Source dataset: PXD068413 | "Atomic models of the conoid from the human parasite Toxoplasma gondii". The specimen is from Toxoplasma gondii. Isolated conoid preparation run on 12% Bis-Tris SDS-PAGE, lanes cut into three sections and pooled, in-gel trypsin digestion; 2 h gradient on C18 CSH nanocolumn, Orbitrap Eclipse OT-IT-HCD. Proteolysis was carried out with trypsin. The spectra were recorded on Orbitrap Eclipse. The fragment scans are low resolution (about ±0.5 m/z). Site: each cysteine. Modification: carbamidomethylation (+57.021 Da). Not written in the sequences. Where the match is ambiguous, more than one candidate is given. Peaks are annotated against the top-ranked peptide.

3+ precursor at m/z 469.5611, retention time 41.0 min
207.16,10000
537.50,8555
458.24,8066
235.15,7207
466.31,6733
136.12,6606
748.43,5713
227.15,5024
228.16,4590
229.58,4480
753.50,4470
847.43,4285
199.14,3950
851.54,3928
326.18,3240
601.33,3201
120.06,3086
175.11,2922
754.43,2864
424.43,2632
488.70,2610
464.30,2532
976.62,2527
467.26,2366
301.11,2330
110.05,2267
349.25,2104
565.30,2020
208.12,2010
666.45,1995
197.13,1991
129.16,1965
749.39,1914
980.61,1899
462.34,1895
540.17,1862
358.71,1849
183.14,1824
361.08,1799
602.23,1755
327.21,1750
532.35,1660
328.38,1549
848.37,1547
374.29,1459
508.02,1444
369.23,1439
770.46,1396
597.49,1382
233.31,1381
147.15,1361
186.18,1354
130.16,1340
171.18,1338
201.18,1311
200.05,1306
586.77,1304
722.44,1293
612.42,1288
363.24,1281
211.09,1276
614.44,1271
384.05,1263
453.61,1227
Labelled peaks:
349.25: y3 +SSR
464.30: y4 +D
601.33: y5 +H
748.43: y6 +F
847.43: y7 +V
424.43: y7^2
976.62: y8 +E
488.70: y8^2
326.18: y8^3
537.50: y9^2 +P
586.77: y10^2 +V
235.15: b2 +AY
207.16: a2
532.35: a5
175.11: y1 or y3^2
110.05: imm. H
120.06: imm. F
136.12: imm. Y
749.39: y6 isotope
848.37: y7 isotope
Putative peptide: AYVPEVFHDSSR (99%)
Modifications: none
Molecular formula: C63H91N17O20
Calculated monoisotopic mass: 1405.6626 Da
Share of listed intensity explained: 43%
Backbone bonds with an ion: 8 of 11
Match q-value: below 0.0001
Species: Toxoplasma gondii
Residues whose order the peaks leave open: A1-Y2, S10-R12